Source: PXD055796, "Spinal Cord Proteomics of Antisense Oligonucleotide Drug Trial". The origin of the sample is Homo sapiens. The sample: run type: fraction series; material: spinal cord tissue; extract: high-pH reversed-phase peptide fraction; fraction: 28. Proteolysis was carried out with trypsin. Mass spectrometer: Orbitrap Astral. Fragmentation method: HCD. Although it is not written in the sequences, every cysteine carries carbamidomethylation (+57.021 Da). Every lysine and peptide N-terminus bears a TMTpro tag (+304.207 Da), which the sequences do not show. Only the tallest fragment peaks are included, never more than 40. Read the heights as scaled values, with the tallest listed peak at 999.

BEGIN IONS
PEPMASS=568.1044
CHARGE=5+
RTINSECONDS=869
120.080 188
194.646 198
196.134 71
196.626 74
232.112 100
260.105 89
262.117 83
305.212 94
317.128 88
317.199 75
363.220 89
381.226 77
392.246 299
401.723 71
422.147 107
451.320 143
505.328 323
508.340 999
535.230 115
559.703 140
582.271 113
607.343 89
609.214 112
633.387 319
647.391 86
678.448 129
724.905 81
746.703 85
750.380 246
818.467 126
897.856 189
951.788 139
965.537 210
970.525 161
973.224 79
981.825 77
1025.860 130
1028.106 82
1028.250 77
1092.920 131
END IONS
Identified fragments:
451.320  y_1
508.340  y_2
678.448  y_4
392.246  b_1
505.328  b_2
633.387  b_3
818.467  b_5
965.537  b_6
232.112  int CV-CO
260.105  int CV
262.117  int FN
317.128  int CVG
422.147  int CFN
535.230  int CFNI
120.080  immonium F
305.212  cleaved tag
Rank 1: SIQQGFCFNILCVGETGIGK 90%
Formula: C113[13C]14H204N28[15N]4O36S2
Monoisotopic mass: 2835.4909 Da
Error: -1.8 ppm
Matched intensity: 56%
Source protein: Septin-10 (SEPTIN10, Q9P0V9)
Residues: 60-79
Observed mass: 2835.486 Da
Order not fixed by the main ion series: Q4-G5, C7-T16, G17-I18